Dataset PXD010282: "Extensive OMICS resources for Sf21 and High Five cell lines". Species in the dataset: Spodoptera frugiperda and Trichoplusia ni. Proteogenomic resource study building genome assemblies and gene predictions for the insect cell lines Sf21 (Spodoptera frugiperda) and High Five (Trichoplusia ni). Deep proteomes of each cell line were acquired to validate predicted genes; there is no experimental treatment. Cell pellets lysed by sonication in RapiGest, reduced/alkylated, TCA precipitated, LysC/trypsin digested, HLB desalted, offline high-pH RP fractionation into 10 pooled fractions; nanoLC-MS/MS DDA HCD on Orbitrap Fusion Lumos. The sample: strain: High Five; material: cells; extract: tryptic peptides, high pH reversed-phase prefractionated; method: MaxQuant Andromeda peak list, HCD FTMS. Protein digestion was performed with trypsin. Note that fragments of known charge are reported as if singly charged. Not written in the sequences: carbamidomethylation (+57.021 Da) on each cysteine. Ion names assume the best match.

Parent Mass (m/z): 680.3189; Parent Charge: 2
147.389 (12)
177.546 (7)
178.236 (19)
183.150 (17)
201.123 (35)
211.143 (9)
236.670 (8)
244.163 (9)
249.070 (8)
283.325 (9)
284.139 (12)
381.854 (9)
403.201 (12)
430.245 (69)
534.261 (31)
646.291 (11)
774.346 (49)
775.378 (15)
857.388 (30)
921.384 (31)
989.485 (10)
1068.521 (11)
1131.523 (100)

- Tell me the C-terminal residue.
  R = arginine.

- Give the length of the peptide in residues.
  Residue count: 11.

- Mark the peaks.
  403.201 [y3+]; 646.291 [y5+]; 774.346 [y6+]; 921.384 [y7+]; 1131.523 [y9+]; 857.388 [y7-CH4SO+]; 201.123 [a2+]; 183.150 [int. LP-CO]; 211.143 [int. LP]

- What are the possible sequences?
  DLPLM(ox)QQDNNR
Confidence in the match: very high
Alternative assignments: none

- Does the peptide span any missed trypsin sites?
  None were missed.